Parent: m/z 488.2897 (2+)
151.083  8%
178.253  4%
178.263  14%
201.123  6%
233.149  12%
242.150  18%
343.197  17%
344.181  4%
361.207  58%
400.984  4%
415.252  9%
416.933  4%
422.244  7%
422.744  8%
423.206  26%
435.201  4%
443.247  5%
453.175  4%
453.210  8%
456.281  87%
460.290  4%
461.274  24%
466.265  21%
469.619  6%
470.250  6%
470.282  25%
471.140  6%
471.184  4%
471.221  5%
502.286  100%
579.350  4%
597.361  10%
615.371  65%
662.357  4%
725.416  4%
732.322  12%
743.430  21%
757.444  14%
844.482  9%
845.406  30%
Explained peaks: 201.123 -> b2, 233.149 -> y2, 242.150 -> int. LQ, 343.197 -> y3-18, 344.181 -> y3-17, 361.207 -> y3, 415.252 -> int. STIL, 456.281 -> y4-18, 502.286 -> b5, 597.361 -> b6-18, 615.371 -> b6, 725.416 -> b7-18, 743.430 -> b7, 757.444 -> y7-18, 844.482 -> b8
Sequences that fit: {"VTSTILQTI": 0.99}
Monoisotopic mass: 974.5648 Da
Mass error: +0.0 ppm
Matched intensity: 63%
Bond coverage: 5 of 8

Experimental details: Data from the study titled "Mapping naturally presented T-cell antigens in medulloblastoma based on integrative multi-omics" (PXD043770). This one is from Homo sapiens. Recorded for this sample: material: brain tumor tissue; clinical group: medulloblastoma; extract: HLA class I immunoprecipitation (W6/32). Keep in mind that nobody digested this sample with a protease before measuring it. Instrument and fragmentation method: Orbitrap Fusion Lumos, CID.